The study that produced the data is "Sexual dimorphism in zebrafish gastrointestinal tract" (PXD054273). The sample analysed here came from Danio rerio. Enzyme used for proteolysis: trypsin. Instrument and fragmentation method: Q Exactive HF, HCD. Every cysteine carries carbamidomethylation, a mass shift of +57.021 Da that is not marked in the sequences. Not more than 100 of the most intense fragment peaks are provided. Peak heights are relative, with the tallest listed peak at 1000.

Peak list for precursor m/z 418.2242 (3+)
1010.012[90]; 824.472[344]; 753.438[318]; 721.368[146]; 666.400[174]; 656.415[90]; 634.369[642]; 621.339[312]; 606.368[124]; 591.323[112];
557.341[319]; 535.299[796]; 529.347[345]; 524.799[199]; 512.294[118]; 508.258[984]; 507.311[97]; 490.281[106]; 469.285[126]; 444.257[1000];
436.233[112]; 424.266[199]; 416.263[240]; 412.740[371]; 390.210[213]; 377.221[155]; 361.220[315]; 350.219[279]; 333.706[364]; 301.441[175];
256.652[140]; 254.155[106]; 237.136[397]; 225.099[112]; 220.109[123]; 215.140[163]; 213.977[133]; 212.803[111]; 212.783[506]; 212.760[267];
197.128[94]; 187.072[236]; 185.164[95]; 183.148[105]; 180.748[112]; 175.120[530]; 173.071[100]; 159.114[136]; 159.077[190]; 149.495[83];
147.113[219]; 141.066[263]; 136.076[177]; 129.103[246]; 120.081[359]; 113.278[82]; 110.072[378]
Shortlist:
* ADEIASHLLQR, probable, 90%
PTMs: none; Precursor error: -5.1 ppm; Intensity explained: 28%; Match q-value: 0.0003; Source protein: UDP-glucuronosyltransferase (ugt1a2, F1QM88); Precursor neutral mass: 1251.651 Da
Interpreted peaks: 175.120 y1, 110.072 imm. H, 412.740 y7++, 333.706 y5++, 529.347 y4, 824.472 y7, 753.438 y6, 416.263 y3, 187.072 b2, 524.799 y9-H2O++, 159.077 a2, 666.400 y5, 377.221 y6++, 469.285 y8++, 591.323 y10++
Probable co-eluting peptide: VHIGQVIM[Oxidation]SVR [z=3] - 237.136 b2, 350.219 b3, 361.220 y3, 508.258 y4, 535.299 b5, 621.339 y5, 634.369 b6